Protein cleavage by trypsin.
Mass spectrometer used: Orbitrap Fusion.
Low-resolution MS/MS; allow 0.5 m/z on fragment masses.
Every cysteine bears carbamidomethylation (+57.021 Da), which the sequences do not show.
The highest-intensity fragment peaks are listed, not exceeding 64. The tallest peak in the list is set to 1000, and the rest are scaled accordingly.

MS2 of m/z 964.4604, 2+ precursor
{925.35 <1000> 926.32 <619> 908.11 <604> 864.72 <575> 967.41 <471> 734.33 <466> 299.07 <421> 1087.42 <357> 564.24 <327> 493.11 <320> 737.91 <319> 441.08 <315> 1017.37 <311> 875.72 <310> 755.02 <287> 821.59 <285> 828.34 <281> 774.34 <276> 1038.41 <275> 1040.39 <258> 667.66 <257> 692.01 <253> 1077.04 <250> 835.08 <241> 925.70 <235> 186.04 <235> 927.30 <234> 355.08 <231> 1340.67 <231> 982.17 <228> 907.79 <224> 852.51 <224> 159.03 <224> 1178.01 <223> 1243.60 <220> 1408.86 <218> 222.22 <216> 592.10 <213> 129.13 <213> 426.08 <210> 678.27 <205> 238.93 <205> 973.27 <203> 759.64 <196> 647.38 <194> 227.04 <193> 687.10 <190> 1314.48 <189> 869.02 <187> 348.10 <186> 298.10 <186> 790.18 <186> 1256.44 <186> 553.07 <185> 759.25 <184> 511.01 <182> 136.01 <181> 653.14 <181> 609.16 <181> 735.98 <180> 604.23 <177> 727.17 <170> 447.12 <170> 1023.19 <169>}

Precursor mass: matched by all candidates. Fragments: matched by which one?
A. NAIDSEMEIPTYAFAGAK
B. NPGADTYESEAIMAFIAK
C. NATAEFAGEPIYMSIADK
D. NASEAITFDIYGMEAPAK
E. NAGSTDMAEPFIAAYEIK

A: NAIDSEMEIPTYAFAGAK.

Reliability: secure, 99%
Ions assigned: 136.01 = Y immonium, 186.04 = b2, 299.07 = b3, 493.11 = y5, 564.24 = y6, 727.17 = y7, 828.34 = y8, 925.35 = y9, 1038.41 = y10